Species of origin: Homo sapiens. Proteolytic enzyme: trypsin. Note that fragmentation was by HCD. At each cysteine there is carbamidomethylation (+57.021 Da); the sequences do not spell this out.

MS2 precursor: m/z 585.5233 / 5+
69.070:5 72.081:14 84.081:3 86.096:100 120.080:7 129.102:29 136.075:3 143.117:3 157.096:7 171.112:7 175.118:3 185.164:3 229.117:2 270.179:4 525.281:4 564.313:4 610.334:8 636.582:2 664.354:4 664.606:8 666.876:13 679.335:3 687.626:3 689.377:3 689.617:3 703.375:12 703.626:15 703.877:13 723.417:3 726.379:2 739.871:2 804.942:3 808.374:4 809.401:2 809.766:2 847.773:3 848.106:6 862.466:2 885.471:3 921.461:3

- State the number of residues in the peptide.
  It has 25 residues.

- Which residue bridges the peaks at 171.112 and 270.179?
  Between the peaks lies a gap of 99.067, matching valine (V), for which the residue mass is 99.068.

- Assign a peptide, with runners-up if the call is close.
  IGVLDEGKM[+15.9949]KLDYILGLKIEDFLER (0.99)

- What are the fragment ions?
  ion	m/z
Imm-L/I	86.096
internal GV-CO	129.102
Imm-V	72.081
y(11)²⁺	666.876
y(10)²⁺	610.334
b(2)	171.112
internal GV	157.096
Imm-F	120.080
y(21)³⁺ M+1	848.106
y(6)	808.374
y(4)	564.313
b(3)	270.179
y(8)²⁺	525.281
y(1)	175.118
Imm-K-NH3	84.081
y(5)	679.335
a(2)	143.117
y(22)³⁺	885.471
y(12)²⁺	723.417
Imm-Y	136.075
y(13)²⁺	804.942
y(21)³⁺	847.773
y(7)	921.461
b(13)²⁺	739.871
internal LD	229.117
y(14)²⁺	862.466